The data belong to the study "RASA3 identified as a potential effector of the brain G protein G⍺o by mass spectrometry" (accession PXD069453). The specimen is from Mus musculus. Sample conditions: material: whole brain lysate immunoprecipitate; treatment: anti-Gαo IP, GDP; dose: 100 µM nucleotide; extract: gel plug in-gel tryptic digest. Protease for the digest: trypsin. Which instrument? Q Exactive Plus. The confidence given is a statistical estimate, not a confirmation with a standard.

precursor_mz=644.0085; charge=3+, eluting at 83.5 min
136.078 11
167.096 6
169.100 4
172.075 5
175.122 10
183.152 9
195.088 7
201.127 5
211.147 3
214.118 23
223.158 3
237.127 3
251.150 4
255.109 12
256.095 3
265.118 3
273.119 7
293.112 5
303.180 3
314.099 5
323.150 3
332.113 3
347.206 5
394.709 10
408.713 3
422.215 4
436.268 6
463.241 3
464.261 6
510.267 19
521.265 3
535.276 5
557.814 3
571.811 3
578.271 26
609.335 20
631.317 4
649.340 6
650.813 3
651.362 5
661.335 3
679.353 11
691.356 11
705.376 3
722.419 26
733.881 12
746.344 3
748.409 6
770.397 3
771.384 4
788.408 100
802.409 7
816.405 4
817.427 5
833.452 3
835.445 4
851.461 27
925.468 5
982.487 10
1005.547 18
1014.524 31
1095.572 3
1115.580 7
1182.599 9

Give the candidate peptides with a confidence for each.
VNIHGGAVSLGHPIGMSGAR, probability 99%

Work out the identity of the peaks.
y_1 +R 175.122, y_3 +GA 303.180, y_6 +GMS 578.271, y_7 +I 691.356, y_8 +P 788.408, y_8 2+ 394.709, y_9 +H 925.468, y_9 2+ 463.241, y_10 +G 982.487, y_11 +L 1095.572, y_12 +S 1182.599, y_16 2+ 733.881, y_17 2+ +H 802.409, y_17 3+ 535.276, b_2 +VN 214.118, b_4 +IH 464.261, b_7 +GGA 649.340, b_8 +V 748.409, b_9 +S 835.445, b_11 +LG 1005.547, b_12 2+ +H 571.811, y_8-H2O 770.397, y_8-NH3 771.384, b_9-H2O 817.427, a_4 436.268, internal HG 195.088, internal IH 251.150, internal NIHG 422.215